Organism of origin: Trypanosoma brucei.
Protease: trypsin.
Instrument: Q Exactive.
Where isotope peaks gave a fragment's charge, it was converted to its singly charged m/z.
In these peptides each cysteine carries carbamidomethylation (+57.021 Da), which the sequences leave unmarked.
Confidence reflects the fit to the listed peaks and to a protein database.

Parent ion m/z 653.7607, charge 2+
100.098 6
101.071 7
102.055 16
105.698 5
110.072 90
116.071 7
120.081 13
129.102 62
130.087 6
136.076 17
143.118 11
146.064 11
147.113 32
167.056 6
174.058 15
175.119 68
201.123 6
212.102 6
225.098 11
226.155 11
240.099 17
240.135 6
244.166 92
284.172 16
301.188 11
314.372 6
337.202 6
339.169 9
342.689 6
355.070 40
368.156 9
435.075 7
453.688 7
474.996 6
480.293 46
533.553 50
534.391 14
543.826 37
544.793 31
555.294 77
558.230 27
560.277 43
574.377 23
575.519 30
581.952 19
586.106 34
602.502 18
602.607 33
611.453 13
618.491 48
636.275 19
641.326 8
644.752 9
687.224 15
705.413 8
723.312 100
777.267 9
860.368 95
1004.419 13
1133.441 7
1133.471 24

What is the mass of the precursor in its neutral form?
1305.507 Da [(m/z − 1.00728) × 2].

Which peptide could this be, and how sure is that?
* (+42.01)-MEGSHSSNMER, 0.99

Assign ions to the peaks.
102.055 (immonium E); 110.072 (immonium H); 146.064 (a1); 174.058 (b1); 175.119 (y1); 558.230 (y10-H2O++); 636.275 (y5); 644.752 (precursor-H2O++); 723.312 (y6); 860.368 (y7); 1004.419 (y9); 1133.471 (y10)

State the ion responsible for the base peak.
Peak at m/z 723.312, assigned y6: the last 6 residues (SSNMER), charge 1+.